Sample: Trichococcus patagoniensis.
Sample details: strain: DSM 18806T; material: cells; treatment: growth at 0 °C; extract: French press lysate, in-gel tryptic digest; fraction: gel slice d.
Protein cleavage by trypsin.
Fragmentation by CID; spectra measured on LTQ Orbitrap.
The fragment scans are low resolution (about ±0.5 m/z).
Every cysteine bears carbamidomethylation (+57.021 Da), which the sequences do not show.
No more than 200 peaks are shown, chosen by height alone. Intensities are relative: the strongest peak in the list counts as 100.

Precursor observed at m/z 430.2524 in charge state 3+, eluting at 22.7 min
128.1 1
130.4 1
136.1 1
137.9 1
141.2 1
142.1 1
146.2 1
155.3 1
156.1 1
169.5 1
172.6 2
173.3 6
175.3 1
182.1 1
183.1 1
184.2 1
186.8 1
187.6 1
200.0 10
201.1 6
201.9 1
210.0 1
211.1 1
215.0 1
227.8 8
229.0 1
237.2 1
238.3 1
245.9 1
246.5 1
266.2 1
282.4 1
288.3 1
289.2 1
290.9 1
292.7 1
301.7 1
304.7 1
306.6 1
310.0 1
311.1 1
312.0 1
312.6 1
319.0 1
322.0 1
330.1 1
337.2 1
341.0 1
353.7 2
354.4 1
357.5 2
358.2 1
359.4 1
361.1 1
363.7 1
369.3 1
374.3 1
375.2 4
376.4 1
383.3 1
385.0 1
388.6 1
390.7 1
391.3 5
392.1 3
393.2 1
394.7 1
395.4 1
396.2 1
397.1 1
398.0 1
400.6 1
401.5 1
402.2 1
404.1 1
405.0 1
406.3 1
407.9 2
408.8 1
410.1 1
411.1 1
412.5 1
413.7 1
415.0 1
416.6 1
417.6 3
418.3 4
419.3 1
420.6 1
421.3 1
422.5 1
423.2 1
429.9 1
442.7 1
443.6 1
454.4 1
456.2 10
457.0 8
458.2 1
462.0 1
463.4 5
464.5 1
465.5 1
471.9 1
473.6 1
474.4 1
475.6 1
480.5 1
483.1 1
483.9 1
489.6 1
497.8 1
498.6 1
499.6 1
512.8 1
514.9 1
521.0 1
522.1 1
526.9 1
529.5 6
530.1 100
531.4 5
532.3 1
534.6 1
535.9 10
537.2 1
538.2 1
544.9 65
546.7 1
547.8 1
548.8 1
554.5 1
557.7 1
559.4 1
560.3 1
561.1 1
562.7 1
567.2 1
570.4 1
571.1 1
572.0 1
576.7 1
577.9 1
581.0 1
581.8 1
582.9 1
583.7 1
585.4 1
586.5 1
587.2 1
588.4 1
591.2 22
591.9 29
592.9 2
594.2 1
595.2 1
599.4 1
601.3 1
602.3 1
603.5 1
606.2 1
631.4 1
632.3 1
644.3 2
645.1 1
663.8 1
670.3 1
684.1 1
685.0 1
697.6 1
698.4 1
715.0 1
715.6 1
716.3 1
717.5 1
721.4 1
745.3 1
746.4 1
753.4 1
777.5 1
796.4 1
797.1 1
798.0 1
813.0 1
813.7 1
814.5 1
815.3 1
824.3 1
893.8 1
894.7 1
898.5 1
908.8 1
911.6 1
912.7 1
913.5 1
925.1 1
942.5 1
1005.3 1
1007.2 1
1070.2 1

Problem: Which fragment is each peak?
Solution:
- y4, 456.2
- y8 2+, 463.4
- y9 2+, 544.9
- b7 2+, 417.6
- y9-H2O 2+, 535.9
- a2, 173.3

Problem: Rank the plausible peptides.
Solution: SLYTVIRATHK, 99%

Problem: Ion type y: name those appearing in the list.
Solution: y4, y8 and y9.

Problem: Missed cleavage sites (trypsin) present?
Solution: The sequence shows 1: after R7.